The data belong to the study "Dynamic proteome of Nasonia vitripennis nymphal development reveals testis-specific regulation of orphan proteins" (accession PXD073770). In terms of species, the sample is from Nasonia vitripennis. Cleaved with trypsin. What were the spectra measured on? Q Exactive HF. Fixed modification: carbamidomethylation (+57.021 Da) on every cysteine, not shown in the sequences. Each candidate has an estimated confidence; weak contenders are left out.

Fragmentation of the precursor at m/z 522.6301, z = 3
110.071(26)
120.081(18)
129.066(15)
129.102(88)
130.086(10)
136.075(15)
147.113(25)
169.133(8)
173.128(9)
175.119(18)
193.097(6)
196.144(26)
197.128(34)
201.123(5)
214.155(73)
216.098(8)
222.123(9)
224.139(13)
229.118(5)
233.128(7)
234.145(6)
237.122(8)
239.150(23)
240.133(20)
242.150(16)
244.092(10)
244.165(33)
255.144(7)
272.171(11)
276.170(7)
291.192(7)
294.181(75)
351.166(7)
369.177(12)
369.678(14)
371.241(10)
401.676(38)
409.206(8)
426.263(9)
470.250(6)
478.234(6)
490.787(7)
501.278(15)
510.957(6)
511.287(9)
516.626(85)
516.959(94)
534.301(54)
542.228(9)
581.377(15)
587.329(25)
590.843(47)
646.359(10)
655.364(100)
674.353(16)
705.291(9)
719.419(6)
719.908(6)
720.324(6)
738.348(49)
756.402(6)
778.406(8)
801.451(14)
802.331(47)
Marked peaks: 655.36 = y11²⁺; 516.96 = precursor-NH3³⁺; 516.63 = precursor-H2O³⁺; 534.30 = y9²⁺; 590.84 = y10²⁺; 239.15 = b2-H2O; 240.13 = b2-NH3; 175.12 = y1; 120.08 = b2-H2O²⁺; 581.38 = y5; 369.18 = b3-NH3; 272.17 = y2; 646.36 = y11-H2O²⁺; 371.24 = y3; 426.26 = y7²⁺; 490.79 = y8²⁺; 255.14 = y2-NH3; 291.19 = y5²⁺
Candidate peptides:
- QKEISERNPLVPR (near certain, 99%)
Mods: none
Chemical formula: C67H116N22O21
Intensity explained: 39%
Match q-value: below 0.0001
Neutral mass: 1564.868 Da
Order not shown by the fragments: Q1-K2, R7-N8, P9-L10